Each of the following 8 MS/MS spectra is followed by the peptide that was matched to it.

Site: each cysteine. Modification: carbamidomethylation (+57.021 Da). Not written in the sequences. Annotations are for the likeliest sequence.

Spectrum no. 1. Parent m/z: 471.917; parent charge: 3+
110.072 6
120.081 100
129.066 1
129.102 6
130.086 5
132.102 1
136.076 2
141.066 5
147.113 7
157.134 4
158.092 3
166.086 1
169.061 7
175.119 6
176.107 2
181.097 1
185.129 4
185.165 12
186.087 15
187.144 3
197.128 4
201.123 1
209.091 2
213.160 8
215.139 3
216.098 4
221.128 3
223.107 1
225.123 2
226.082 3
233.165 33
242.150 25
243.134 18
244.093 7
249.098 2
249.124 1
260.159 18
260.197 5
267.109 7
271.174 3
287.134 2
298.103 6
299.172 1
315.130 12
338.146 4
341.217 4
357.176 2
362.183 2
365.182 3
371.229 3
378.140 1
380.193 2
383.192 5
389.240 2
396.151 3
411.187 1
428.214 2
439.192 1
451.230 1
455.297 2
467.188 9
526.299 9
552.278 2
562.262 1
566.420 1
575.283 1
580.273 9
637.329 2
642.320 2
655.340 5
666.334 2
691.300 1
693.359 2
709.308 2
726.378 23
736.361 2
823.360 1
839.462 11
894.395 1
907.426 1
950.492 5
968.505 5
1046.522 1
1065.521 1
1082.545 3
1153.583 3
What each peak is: 147.11 -> y1+, 260.20 -> y2+, 389.24 -> y3+, 526.30 -> y4+, 655.34 -> y5+, 726.38 -> y6+, 839.46 -> y7+, 968.51 -> y8+, 1082.55 -> y9+, 1153.58 -> y10+, 575.28 -> b5+, 129.10 -> y1-H2O+, 130.09 -> y1-NH3+, 371.23 -> y3-H2O+, 637.33 -> y5-H2O+, 950.49 -> y8-H2O+, 1065.52 -> y9-NH3+, 233.17 -> a2+, 157.13 -> int(LA-CO), 158.09 -> int(AN-CO), 185.13 -> int(LA), 186.09 -> int(AN), 215.14 -> int(EI-CO), 216.10 -> int(NE-CO), 225.12 -> int(EI-H2O), 226.08 -> int(NE-H2O), 243.13 -> int(EI), 244.09 -> int(NE), 249.10 -> int(EH-H2O), 267.11 -> int(EH), 299.17 -> int(LAN), 315.13 -> int(ANE), 338.15 -> int(AEH), 357.18 -> int(NEI), 362.18 -> int(HEL-H2O), 378.14 -> int(EHE-H2O), 380.19 -> int(HEL), 396.15 -> int(EHE), 428.21 -> int(LANE), 451.23 -> int(IAEH), 467.19 -> int(AEHE), 110.07 -> imm H, 120.08 -> imm F
Peptide: FLANEIAEHELK 0.99

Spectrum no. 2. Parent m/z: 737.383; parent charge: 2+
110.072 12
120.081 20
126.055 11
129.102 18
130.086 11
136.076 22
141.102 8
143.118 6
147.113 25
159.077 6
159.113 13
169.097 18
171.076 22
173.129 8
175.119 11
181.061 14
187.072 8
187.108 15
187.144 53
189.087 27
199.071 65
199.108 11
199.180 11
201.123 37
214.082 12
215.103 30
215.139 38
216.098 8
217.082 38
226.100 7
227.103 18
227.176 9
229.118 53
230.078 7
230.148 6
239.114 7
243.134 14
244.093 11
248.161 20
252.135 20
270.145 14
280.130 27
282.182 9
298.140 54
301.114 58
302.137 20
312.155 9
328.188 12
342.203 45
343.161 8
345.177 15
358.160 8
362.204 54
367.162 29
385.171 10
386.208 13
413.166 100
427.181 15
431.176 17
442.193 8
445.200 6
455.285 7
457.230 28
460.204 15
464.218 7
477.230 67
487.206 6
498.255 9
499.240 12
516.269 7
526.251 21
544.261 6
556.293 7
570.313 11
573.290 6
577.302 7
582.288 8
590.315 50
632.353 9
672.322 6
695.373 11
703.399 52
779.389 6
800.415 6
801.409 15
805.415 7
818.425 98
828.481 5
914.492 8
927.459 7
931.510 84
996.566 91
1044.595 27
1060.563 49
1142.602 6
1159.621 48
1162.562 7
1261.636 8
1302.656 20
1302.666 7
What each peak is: 175.12 -> y1+, 632.35 -> y5+, 779.39 -> y6+, 1060.56 -> y9+, 187.07 -> b2+, 244.09 -> b3+, 301.11 -> b4+, 582.29 -> b7+, 695.37 -> b8+, 828.48 -> y7-CH4SO+, 996.57 -> y9-CH4SO+, 159.08 -> a2+, 216.10 -> a3+
Peptide: DAGGIPALM(ox)ALLCR 0.90

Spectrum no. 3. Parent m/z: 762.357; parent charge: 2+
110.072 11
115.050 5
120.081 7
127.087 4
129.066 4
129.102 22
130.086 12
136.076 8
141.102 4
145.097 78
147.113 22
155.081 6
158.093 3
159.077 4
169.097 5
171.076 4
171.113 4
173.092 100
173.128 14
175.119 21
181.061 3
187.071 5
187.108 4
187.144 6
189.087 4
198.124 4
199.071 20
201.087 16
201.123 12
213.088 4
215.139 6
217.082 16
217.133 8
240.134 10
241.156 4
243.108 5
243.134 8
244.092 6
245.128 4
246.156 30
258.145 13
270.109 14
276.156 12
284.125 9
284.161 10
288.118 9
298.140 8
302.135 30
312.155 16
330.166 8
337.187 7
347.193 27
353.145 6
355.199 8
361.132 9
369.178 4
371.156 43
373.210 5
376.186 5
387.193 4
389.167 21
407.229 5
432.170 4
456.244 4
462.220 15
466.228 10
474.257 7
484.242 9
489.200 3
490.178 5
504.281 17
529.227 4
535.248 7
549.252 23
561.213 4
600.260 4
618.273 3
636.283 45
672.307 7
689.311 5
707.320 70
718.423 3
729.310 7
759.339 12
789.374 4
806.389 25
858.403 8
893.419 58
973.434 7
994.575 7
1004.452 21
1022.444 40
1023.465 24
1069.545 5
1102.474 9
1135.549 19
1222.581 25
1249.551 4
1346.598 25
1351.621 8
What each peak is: 147.11 -> y1+, 276.16 -> y2+, 347.19 -> y3+, 462.22 -> y4+, 549.25 -> y5+, 636.28 -> y6+, 707.32 -> y7+, 806.39 -> y8+, 893.42 -> y9+, 1135.55 -> y11+, 1222.58 -> y12+, 1351.62 -> y13+, 173.09 -> b2+, 302.14 -> b3+, 389.17 -> b4+, 129.10 -> y1-H2O+, 130.09 -> y1-NH3+, 258.15 -> y2-H2O+, 330.17 -> y3-NH3+, 618.27 -> y6-H2O+, 689.31 -> y7-H2O+, 1004.45 -> y10-H2O+, 155.08 -> b2-H2O+, 284.13 -> b3-H2O+, 371.16 -> b4-H2O+, 484.24 -> b5-H2O+, 145.10 -> a2+, 159.08 -> int(AS), 169.10 -> int(SV-H2O), 171.11 -> int(VA), 173.13 -> int(SI-CO), 187.07 -> int(DA), 187.11 -> int(SV), 189.09 -> int(ES-CO), 199.07 -> int(ES-H2O), 201.09 -> int(AE), 201.12 -> int(SI), 215.14 -> int(IE-CO), 217.08 -> int(ES), 243.13 -> int(IE), 270.11 -> int(AES-H2O), 288.12 -> int(AES), 361.13 -> int(ASSD)
Peptide: TAESIESVASSDAEK 0.99

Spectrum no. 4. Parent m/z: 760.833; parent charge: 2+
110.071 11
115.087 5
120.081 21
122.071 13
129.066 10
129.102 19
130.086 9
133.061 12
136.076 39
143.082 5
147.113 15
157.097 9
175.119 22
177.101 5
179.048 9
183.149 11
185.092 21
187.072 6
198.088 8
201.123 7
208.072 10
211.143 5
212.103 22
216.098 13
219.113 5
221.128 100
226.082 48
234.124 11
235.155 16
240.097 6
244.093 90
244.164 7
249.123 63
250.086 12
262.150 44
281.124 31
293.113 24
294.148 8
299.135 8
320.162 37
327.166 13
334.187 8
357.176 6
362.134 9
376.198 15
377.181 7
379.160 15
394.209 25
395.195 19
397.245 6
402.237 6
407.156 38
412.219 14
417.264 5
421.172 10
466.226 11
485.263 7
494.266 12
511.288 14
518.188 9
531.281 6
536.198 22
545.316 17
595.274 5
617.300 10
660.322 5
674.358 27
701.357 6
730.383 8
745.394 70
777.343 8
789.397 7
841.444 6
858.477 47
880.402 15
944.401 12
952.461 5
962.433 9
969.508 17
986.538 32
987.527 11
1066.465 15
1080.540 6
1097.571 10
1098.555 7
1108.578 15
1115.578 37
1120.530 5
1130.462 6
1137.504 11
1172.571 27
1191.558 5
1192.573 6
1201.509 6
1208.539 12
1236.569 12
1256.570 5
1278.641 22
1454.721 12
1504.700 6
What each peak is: 147.11 -> y1+, 294.15 -> y2+, 395.20 -> y3+, 595.27 -> y5+, 944.40 -> y8+, 1130.46 -> y10+, 1201.51 -> y11+, 249.12 -> b2+, 320.16 -> b3+, 129.10 -> y1-H2O+, 130.09 -> y1-NH3+, 377.18 -> y3-H2O+, 402.24 -> y4-CH4SO+, 531.28 -> y5-CH4SO+, 660.32 -> y6-CH4SO+, 880.40 -> y8-CH4SO+, 1066.47 -> y10-CH4SO+, 1137.50 -> y11-CH4SO+, 1208.54 -> y12-CH4SO+, 221.13 -> a2+, 226.08 -> int(GEG-H2O), 244.09 -> int(GEG), 407.16 -> int(GEGY), 120.08 -> imm F, 136.08 -> imm Y
Peptide: TFAAGEGYEEATM(ox)K 0.99

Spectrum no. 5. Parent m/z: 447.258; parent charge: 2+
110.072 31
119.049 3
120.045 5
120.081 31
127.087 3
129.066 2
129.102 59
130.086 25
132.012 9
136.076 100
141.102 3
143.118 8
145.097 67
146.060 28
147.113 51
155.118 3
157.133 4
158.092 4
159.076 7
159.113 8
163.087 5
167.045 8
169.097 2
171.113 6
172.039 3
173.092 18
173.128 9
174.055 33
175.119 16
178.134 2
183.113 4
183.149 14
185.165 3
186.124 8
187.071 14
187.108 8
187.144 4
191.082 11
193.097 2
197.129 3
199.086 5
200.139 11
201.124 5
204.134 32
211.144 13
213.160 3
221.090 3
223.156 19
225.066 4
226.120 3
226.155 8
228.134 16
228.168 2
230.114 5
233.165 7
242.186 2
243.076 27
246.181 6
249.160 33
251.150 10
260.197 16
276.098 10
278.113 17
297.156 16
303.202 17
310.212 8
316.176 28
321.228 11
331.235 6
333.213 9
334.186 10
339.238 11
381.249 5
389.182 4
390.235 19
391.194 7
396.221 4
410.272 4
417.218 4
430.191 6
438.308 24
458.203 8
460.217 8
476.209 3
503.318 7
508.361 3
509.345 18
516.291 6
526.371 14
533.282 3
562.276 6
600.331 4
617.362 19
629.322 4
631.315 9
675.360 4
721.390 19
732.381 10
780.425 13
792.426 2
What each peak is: 147.11 -> y1+, 204.13 -> y2+, 303.20 -> y3+, 390.24 -> y4+, 503.32 -> y5+, 617.36 -> y6+, 780.43 -> y7+, 391.19 -> b3+, 129.10 -> y1-H2O+, 130.09 -> y1-NH3+, 186.12 -> y2-H2O+, 187.11 -> y2-NH3+, 600.33 -> y6-NH3+, 249.16 -> a2+, 136.08 -> imm Y
Peptide: IYNLSVGK 0.99

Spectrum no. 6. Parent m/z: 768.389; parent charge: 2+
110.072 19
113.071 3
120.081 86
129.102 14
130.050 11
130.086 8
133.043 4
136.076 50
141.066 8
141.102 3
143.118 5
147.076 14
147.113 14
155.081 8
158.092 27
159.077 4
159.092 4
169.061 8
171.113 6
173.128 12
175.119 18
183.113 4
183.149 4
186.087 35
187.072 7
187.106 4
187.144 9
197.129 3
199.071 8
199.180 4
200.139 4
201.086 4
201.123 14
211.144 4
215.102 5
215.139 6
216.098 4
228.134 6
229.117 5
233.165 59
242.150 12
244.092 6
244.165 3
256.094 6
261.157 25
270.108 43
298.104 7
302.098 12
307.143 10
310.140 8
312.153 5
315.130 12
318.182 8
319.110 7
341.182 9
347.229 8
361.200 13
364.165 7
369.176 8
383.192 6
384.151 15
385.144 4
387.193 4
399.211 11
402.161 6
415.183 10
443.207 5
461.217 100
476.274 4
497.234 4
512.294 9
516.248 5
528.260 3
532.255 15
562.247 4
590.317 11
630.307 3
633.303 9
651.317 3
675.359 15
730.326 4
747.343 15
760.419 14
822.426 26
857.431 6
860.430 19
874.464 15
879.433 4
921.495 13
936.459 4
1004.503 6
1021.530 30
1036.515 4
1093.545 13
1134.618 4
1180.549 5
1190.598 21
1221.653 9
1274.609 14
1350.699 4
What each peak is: 147.11 -> y1+, 347.23 -> y3+, 476.27 -> y4+, 590.32 -> y5+, 760.42 -> y7+, 874.46 -> y8+, 1021.53 -> y9+, 1134.62 -> y10+, 1221.65 -> y11+, 1350.70 -> y12+, 186.09 -> b2+, 315.13 -> b3+, 402.16 -> b4+, 129.10 -> y1-H2O+, 130.09 -> y1-NH3+, 857.43 -> y8-NH3+, 1004.50 -> y9-NH3+, 169.06 -> b2-NH3+, 298.10 -> b3-NH3+, 384.15 -> b4-H2O+, 497.23 -> b5-H2O+, 158.09 -> a2+, 120.08 -> imm F
Peptide: NAESIFNGLNESLK 0.99

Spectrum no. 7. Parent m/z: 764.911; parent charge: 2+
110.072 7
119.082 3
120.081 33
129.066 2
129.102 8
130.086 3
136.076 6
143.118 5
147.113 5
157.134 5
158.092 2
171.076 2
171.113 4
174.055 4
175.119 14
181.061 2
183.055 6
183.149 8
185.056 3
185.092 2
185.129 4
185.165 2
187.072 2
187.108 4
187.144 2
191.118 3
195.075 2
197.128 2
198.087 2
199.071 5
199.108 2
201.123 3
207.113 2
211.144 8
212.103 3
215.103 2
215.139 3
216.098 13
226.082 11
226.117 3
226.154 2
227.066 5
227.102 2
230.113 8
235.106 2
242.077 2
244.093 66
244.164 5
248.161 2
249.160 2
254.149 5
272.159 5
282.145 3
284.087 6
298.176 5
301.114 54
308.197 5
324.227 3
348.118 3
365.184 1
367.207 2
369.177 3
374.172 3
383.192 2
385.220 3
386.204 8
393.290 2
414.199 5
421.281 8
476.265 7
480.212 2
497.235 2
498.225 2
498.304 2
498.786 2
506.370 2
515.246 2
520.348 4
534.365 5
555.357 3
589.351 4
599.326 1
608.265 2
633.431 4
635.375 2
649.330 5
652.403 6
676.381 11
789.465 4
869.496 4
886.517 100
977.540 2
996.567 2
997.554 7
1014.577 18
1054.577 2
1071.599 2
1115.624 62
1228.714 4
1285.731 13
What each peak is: 175.12 -> y1+, 476.27 -> y4+, 589.35 -> y5+, 676.38 -> y6+, 789.47 -> y7+, 886.52 -> y8+, 1014.58 -> y9+, 1115.62 -> y10+, 1228.71 -> y11+, 1285.73 -> y12+, 244.09 -> b2+, 301.11 -> b3+, 414.20 -> b4+, 515.25 -> b5+, 158.09 -> y1-NH3+, 869.50 -> y8-NH3+, 996.57 -> y9-H2O+, 997.55 -> y9-NH3+, 498.79 -> y9-H2O++, 226.08 -> b2-H2O+, 227.07 -> b2-NH3+, 284.09 -> b3-NH3+, 497.24 -> b5-H2O+, 498.23 -> b5-NH3+, 216.10 -> a2+, 386.20 -> a4+, 143.12 -> int(GI-CO), 171.11 -> int(GI), 183.15 -> int(PI-CO), 187.07 -> int(EG), 187.14 -> int(IT-CO), 197.13 -> int(IT-H2O), 201.12 -> int(IS), 211.14 -> int(PI), 212.10 -> int(TQ-H2O), 215.14 -> int(IT), 226.12 -> int(QP), 230.11 -> int(TQ), 254.15 -> int(GIT-H2O), 272.16 -> int(GIT), 298.18 -> int(PIS), 599.33 -> int(PISLGM)
Peptide: NEGITQPISLGMLR 0.99

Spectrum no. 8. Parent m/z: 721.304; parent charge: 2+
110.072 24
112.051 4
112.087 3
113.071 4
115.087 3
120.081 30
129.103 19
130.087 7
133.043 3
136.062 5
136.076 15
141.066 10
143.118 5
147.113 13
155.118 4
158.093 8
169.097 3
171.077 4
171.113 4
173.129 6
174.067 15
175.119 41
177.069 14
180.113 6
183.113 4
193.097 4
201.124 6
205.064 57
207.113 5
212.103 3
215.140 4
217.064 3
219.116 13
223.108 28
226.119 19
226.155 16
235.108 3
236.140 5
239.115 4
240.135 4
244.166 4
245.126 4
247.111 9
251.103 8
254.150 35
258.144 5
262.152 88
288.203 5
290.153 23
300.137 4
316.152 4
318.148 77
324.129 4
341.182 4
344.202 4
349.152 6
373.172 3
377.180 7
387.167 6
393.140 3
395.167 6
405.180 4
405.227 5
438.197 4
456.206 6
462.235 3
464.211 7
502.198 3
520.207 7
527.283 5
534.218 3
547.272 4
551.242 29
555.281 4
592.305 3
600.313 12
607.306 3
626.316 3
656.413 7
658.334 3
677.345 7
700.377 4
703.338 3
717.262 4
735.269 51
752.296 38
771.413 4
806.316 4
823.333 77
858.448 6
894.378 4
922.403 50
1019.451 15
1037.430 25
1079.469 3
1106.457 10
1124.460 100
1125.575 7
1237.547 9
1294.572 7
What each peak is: 175.12 -> y1+, 1037.43 -> y9+, 1124.46 -> y10+, 318.15 -> b3+, 405.18 -> b4+, 158.09 -> y1-NH3+, 1106.46 -> y10-H2O+, 300.14 -> b3-H2O+, 387.17 -> b4-H2O+, 290.15 -> a3+, 112.09 -> imm R-NH3, 133.04 -> imm C(cam)
Peptide: MVSSMEGGAWCAR 0.85; or something else 0.15

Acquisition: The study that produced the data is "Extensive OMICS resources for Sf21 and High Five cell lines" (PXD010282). The study's record names Spodoptera frugiperda and Trichoplusia ni. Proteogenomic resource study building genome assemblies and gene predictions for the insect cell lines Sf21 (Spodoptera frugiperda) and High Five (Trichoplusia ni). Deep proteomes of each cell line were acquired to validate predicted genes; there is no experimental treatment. For digestion, trypsin was used. The peak lists were processed by MaxQuant, which moves fragments of known charge to their 1+ m/z.